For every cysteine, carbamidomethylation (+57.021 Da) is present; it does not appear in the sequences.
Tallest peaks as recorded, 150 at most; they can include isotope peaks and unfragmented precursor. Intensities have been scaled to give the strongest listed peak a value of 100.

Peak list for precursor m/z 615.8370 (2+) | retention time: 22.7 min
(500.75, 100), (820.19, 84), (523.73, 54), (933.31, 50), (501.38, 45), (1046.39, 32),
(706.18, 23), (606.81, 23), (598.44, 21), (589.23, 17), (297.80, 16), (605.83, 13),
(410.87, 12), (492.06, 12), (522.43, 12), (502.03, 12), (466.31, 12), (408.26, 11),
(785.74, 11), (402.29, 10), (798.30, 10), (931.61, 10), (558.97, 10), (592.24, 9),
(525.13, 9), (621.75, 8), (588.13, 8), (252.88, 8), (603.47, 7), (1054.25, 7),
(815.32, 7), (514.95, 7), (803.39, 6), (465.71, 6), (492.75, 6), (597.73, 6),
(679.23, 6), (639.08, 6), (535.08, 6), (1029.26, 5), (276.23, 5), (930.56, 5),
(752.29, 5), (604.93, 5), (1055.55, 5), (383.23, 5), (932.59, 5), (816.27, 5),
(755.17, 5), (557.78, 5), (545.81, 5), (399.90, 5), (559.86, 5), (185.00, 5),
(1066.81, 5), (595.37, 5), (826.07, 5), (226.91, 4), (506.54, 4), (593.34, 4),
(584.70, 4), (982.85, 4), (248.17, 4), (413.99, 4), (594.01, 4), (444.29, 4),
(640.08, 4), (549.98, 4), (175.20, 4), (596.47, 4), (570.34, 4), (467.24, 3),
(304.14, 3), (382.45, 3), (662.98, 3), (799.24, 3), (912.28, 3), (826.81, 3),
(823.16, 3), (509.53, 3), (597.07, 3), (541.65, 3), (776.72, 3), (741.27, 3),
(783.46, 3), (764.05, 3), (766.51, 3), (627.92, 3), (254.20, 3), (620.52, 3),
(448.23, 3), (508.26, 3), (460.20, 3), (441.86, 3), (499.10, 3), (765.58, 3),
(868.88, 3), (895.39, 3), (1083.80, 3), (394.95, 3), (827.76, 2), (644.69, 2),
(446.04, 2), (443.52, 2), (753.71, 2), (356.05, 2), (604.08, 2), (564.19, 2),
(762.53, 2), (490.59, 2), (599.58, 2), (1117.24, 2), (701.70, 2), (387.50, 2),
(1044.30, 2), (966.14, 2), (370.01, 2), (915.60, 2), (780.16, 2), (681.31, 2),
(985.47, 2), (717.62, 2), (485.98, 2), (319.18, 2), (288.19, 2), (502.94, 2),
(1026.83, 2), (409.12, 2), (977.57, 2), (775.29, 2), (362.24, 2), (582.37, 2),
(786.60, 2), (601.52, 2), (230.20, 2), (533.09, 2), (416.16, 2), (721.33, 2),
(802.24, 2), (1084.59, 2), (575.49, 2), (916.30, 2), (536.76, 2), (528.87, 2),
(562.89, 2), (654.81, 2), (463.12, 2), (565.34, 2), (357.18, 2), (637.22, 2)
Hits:
1) IALLNNGSEATK [99%]
Modifications: none
Calculated monoisotopic mass: 1229.6616 Da
Error: -1.7 ppm
Intensity explained: 31%
Backbone bonds with an ion: 7 of 11
Protein's organism: Trichococcus patagoniensis
Neutral mass: 1229.659 Da
Order not fixed by the main ion series: I1-A2, S8-E9, A10-K12
Annotation: [(535.08, "y5"), (592.24, "y6"), (706.18, "y7"), (820.19, "y8"), (410.87, "y8^2+"), (933.31, "y9"), (1046.39, "y10"), (523.73, "y10^2+"), (185.00, "b2"), (525.13, "b5"), (912.28, "b9"), (679.23, "b7-NH3"), (606.81, "precursor-H2O^2+"), (593.34, "y6 iso1")]

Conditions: Organism of origin: Trichococcus patagoniensis. Conditions of this sample: strain: DSM 18806T; material: cells; treatment: growth at 30 °C; extract: French press lysate, in-gel tryptic digest; fraction: gel slice b. Proteolysis: trypsin. Peptides were fragmented with CID and the spectra were recorded on LTQ Orbitrap. The fragment scans are low resolution (about ±0.5 m/z).